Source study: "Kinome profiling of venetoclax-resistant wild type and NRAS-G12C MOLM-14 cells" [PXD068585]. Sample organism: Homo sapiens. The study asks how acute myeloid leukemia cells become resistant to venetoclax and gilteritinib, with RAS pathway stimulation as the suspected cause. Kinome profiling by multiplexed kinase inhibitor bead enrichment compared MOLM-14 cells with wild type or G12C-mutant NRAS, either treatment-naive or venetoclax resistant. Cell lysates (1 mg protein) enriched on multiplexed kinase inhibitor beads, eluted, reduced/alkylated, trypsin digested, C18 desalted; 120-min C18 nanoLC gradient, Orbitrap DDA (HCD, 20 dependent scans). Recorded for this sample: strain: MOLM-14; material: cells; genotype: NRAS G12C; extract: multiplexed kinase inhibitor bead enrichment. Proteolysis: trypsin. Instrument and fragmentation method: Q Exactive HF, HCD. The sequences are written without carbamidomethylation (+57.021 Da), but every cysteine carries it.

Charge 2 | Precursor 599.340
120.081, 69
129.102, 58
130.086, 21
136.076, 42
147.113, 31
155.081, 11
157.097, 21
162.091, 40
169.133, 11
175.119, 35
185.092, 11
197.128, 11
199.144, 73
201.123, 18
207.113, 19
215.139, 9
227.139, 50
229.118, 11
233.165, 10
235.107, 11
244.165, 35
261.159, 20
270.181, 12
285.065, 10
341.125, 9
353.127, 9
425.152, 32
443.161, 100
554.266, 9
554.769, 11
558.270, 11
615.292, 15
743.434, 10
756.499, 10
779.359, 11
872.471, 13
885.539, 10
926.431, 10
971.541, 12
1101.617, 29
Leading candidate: (+26)-SLVEIADTVPK
Probability correct: 0.70
Precursor neutral mass: 1196.665 Da
Matched peaks:
199.144	a2
129.102	y1-H2O
227.139	b2
244.165	y2
147.113	y1
130.086	y1-NH3
872.471	y8
971.541	y9
743.434	y7